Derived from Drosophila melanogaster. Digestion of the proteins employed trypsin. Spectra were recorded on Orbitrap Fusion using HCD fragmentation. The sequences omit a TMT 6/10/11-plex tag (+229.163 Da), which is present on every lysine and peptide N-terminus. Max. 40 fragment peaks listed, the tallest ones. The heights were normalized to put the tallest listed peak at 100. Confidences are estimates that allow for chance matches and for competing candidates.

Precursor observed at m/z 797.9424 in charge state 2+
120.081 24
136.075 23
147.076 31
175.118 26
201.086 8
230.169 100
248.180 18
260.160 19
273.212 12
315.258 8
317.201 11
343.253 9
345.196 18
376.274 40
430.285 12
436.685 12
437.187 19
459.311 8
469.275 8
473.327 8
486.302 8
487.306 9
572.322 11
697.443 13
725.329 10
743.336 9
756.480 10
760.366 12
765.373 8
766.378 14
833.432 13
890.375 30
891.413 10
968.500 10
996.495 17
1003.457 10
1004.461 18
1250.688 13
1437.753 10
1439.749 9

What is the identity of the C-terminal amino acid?
That is arginine (R).

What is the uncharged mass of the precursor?
Evaluating 2 × (m/z − 1.00728) gives 1593.870 Da.

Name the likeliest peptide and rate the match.
DLNFGGYIPTLR 99%

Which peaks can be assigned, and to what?
230.169: whole tag
175.118: y1
120.081: imm. F
136.075: imm. Y
345.196: b1
996.495: b7
1250.688: y11
833.432: b6
430.285: a2
572.322: b3
317.201: a1
968.500: a7
469.275: y4-NH3
486.302: y4

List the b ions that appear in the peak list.
b1, b3, b6 and b7.